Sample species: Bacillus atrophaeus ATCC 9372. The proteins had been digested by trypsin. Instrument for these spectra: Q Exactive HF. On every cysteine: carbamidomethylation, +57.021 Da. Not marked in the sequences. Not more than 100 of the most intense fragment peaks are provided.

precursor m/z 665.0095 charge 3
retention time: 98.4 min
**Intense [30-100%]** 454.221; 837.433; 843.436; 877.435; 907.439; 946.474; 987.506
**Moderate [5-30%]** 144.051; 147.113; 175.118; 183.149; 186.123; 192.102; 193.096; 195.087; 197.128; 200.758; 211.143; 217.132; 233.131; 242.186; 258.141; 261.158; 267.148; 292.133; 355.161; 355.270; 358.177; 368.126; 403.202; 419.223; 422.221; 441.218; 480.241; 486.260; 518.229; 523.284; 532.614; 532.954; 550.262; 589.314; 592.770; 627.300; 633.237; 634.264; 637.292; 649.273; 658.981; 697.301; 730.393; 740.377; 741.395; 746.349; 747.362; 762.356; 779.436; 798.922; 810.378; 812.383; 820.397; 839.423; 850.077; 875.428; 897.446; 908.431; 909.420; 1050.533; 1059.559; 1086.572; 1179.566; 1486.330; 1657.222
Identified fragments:
* 175.118 = y1
* 242.186 = b2
* 355.161 = int PAGE
* 355.270 = b3
* 358.177 = int PLM(+15.99)
* 422.221 = y7-CH4SO++
* 454.221 = y7++
* 550.262 = y4
* 697.301 = y5
* 762.356 = y13-H2O++
* 810.378 = y6
* 843.436 = b15-H2O++
* 907.439 = y7
* 987.506 = b9
* 1086.572 = b10
Candidates, best first:
1. LKLPAGEYDVPLM(+15.99)IM(+15.99)DR: 99%
Mods: oxidation on M13 and oxidation on M15 | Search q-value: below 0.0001 | Protein match: Spore copper-dependent laccase (Outer coat) (BATR1942_00660, A0ABN3Z8T9) | Protein positions: 182-198 | Organism: Bacillus atrophaeus | Precursor neutral mass: 1992.007 Da